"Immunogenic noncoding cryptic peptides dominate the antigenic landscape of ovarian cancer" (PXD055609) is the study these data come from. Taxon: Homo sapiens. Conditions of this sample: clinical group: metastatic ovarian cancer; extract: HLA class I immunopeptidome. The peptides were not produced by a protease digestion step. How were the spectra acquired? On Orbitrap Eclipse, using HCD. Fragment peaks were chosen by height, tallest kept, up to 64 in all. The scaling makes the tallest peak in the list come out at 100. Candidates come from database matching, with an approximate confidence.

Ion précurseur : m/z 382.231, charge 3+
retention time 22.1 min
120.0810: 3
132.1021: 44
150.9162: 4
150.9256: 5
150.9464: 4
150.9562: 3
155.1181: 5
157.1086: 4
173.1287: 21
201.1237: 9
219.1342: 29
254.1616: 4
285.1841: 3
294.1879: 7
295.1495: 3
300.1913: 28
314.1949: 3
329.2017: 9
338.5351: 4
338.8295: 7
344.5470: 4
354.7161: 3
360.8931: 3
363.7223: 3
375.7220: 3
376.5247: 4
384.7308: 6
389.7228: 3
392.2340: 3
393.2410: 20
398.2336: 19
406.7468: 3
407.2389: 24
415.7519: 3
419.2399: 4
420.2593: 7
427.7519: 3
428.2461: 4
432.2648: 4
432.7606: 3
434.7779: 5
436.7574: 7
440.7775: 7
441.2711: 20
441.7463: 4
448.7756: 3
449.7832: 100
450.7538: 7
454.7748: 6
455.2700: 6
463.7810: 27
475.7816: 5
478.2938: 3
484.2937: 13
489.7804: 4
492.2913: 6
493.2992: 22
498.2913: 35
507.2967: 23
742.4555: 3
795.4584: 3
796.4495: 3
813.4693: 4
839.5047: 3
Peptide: RPRKTSSLSL (prob. 99%)
Molecular formula: C48H89N17O15
Matched intensity: 38%
Cleavages seen: 5 of 9
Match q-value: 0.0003
From protein: Retinoblastoma-like protein 2 (RBL2, Q08999)
Observed mass: 1143.671 Da
Residues the ladder does not order: R1-P2, R3-S6
Ion assignments: 132.1021: y1; 219.1342: y2; 254.1616: b2; 363.7223: b6^2; 813.4693: b7; 407.2389: b7^2; 463.7810: b8^2; 507.2967: b9^2; 201.1237: y2-H2O; 354.7161: b6-H2O^2; 795.4584: b7-H2O; 796.4495: b7-NH3; 398.2336: b7-H2O^2; 454.7748: b8-H2O^2; 455.2700: b8-NH3^2; 498.2913: b9-H2O^2